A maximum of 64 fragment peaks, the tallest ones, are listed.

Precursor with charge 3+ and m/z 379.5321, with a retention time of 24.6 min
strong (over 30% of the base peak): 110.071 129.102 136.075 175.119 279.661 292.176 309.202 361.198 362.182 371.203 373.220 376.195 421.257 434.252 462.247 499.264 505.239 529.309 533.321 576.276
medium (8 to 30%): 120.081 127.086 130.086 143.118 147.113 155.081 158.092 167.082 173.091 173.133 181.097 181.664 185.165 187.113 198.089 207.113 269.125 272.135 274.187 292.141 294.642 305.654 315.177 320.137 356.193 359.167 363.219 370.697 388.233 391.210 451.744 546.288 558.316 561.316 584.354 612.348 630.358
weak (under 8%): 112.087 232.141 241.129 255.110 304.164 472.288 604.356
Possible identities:
#1 RAYAVAESNR | firm
PTMs: none
Formula: C47H77N17O16
Matched intensity: 30%
Bonds covered: 6 of 9
Observed mass: 1135.574 Da
What each peak is:
175.119 y1 +R
376.195 y3 +SN
505.239 y4 +E
576.276 y5 +A
391.210 b3 +RAY
462.247 b4 +A
561.316 b5 +V
158.092 y1-NH3
272.135 y2-NH3
359.167 y3-NH3
363.219 a3
434.252 a4
533.321 a5
112.087 Imm-R-NH3
136.075 Imm-Y

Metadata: Species of origin: Mycobacterium tuberculosis H37Rv. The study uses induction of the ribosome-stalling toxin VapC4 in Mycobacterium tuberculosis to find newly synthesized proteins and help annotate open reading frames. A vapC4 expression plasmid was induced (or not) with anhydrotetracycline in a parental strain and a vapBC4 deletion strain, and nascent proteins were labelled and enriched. The proteins were cleaved with trypsin. The instrument in this experiment was Orbitrap Eclipse.